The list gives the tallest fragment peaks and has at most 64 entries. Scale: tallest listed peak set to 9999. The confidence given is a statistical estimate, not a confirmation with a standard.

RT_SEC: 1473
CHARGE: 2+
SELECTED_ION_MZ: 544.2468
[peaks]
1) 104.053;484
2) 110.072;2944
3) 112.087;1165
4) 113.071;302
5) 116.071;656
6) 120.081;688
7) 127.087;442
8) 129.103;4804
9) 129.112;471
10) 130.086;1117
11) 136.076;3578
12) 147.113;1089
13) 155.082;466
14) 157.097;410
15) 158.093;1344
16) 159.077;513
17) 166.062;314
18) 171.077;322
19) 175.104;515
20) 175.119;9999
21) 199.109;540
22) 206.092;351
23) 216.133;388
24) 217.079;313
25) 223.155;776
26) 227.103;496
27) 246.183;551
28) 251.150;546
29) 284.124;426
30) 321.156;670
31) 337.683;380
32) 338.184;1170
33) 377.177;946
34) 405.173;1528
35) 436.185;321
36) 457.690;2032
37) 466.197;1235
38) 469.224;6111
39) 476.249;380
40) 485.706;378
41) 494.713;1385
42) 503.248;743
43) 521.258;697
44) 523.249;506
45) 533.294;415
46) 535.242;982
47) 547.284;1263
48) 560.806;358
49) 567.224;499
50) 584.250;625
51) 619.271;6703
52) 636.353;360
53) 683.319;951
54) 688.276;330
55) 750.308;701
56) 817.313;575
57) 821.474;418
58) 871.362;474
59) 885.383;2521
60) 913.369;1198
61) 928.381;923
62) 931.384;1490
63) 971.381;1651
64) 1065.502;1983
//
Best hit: VGPEVDMYR with a sodium ion in place of a proton (+21.982 Da); the site is not settled - good
Protein match: Fibrinogen gamma chain (fgg, A0A1S3RF10)
Measured neutral mass: 1086.479 Da
Ions assigned: 175.119 [y1]; 338.184 [y2]; 469.224 [y3]; 584.250 [y4]; 683.319 [y5]; 931.384 [y7]; 466.197 [y7++]; 494.713 [y8++]; 157.097 [b2]; 405.173 [b4]; 619.271 [b6]; 750.308 [b7]; 913.369 [b8]; 158.093 [y1-NH3]; 321.156 [y2-NH3]; 567.224 [y4-NH3]; 817.313 [y6-NH3]; 457.690 [y7-NH3++]; 971.381 [y8-NH3]; 485.706 [y8-H2O++]; 129.103 [a2]; 377.177 [a4]; 885.383 [a8]; 535.242 [precursor-H2O++]; 127.087 [GP-CO internal]; 155.082 [GP internal]; 104.053 [imm(M)]; 112.087 [imm(R-NH3)]; 129.112 [imm(R)]; 136.076 [imm(Y)]

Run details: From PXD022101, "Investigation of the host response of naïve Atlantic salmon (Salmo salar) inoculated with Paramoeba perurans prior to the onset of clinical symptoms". The sample material stems from Salmo salar. Sample conditions: material: blood serum. Enzyme used for proteolysis: trypsin. The fragmentation method was HCD, and the measurements were made on Q Exactive.